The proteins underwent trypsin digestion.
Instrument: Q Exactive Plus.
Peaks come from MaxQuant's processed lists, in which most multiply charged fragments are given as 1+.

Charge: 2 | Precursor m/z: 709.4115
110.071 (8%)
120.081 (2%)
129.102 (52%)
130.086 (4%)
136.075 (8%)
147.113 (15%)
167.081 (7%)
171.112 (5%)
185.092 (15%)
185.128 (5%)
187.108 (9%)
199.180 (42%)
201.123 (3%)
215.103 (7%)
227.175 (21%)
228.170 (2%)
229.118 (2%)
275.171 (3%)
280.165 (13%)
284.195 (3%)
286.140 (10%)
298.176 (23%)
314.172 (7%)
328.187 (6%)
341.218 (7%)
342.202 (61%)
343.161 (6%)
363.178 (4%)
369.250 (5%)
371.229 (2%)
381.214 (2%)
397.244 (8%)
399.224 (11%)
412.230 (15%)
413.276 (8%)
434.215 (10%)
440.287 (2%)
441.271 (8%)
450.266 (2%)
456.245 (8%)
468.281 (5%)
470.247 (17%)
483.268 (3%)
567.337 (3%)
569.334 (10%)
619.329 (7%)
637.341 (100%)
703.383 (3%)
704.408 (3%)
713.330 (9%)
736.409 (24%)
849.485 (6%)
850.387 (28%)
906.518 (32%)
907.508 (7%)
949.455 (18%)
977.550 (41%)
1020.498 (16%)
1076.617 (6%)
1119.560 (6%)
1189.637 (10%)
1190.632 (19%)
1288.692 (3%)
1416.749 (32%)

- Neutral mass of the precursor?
  The m/z less the proton mass (1.00728), all multiplied by 2, is 1416.808 Da.

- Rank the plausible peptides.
  LIDVAGLVPGAHAGK (99%)

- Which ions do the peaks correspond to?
  637.341 y7+, 342.202 b3+, 129.102 y1-H2O+, 199.180 a2+, 977.550 y11+, 906.518 y10+, 736.409 y8+, 227.175 b2+, 147.113 y1+, 412.230 y4+, 399.224 int. IDVA, 569.334 b6+, 434.215 int. PGAHA, 286.140 int. DVA, 187.108 y2-NH3+, 413.276 a4+, 441.271 b4+, 110.071 imm. H, 215.103 int. DV, 341.218 int. VAGL, 328.187 int. IDV, 1076.617 y12+, 343.161 int. DVAG, 849.485 y9+, 171.112 int. VA, 363.178 int. PGAH, 130.086 y1-NH3+, 275.171 y3+, 483.268 y5+, 201.123 int. ID-CO, 229.118 int. ID